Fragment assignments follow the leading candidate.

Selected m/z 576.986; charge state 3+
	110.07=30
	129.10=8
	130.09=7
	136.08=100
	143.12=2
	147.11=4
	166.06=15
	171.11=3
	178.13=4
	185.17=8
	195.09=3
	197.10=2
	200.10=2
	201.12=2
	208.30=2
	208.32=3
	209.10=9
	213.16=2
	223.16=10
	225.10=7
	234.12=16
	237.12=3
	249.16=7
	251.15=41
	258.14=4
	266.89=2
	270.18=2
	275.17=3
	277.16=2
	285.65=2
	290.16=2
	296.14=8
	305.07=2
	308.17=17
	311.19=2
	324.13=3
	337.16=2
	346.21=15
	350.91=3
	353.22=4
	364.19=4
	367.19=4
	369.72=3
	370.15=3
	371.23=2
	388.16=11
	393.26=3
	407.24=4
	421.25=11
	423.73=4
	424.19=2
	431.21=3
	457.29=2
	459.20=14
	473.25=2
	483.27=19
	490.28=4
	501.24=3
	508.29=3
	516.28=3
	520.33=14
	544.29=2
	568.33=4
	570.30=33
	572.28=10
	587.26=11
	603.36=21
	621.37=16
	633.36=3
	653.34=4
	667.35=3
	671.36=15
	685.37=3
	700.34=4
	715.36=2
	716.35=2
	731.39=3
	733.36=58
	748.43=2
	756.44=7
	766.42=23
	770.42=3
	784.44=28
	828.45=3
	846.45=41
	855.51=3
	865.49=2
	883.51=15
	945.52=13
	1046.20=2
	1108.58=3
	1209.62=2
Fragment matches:
147.11,y1 +K
275.17,y2 +Q
346.21,y3 +A
483.27,y4 +H
570.30,y5 +S
285.65,y5^2
733.36,y6 +Y
367.19,y6^2
846.45,y7 +I
423.73,y7^2
945.52,y8 +V
1108.58,y9 +Y
1209.62,y10 +T
251.15,b2 +LH
308.17,b3 +G
421.25,b4 +L
520.33,b5 +V
621.37,b6 +T
311.19,b6^2
784.44,b7 +Y
883.51,b8 +V
129.10,y1-H2O
130.09,y1-NH3
258.14,y2-NH3
715.36,y6-H2O
716.35,y6-NH3
828.45,y7-H2O
731.39,y13-NH3^2
290.16,b3-H2O
603.36,b6-H2O
766.42,b7-H2O
865.49,b8-H2O
223.16,a2
393.26,a4
756.44,a7
855.51,a8
143.12,int GL-CO
171.11,int GL
185.17,int LV-CO
195.09,int HG
197.10,int SH-CO
200.10,int AQ
201.12,int VT
209.10,int HA
213.16,int LV
225.10,int SH
249.16,int IY-CO
270.18,int GLV
277.16,int IY
296.14,int SHA
337.16,int HAQ
364.19,int VTY
370.15,int YSH-H2O
371.23,int GLVT
388.16,int YSH
407.24,int HGLV
424.19,int SHAQ
459.20,int YSHA
110.07,H immonium
136.08,Y immonium
Peptide matches:
* LHGLVTYVIYSHAQK (confidence 99%)
PTMs: none | Theoretical neutral mass: 1727.9359 Da | Intensity explained: 82% | Bonds covered: 13 of 14 | Source protein: Glycine N-acyltransferase (GLYAT, Q6IB77) | Species: Homo sapiens | Order not fixed by the main ion series: L1-H2

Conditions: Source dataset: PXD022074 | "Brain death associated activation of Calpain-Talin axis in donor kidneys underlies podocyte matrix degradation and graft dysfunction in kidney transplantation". Species sampled: Homo sapiens. Sample details: run type: fraction series; material: kidney cortex biopsy, pooled; fraction: gel slice 16. Proteins were proteolysed with trypsin. The experiment used Q Exactive HF as its mass spectrometer.